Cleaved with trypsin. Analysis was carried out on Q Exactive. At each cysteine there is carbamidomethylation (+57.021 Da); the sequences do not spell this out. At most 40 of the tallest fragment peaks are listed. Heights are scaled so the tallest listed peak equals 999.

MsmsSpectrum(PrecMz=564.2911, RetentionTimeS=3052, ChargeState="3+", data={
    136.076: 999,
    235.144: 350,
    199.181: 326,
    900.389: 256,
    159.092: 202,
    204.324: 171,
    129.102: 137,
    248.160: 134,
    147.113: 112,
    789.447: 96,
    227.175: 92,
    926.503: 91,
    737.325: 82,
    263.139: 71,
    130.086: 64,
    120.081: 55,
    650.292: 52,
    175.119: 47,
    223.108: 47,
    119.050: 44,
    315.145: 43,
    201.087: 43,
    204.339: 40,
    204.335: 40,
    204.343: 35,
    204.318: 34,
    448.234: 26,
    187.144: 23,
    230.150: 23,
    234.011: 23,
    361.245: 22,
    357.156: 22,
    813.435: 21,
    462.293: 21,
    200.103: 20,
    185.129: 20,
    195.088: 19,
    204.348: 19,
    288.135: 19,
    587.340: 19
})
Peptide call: VYSTWQHAQQTLTK - 99%
PTMs: none; Molecular formula: C76H115N21O23; Residues whose order the peaks leave open: V1-Y2, S3-Q6, A8-Q10
Annotated peaks:
- y1-18, 129.102
- y1-17, 130.086
- immonium Y, 136.076
- y1, 147.113
- immonium W, 159.092
- int AQ, 200.103
- y2-18, 230.150
- a2, 235.144
- y2, 248.160
- b2, 263.139
- int TW, 288.135
- int WQ, 315.145
- y3, 361.245
- y4, 462.293
- y7, 789.447
- y8, 926.503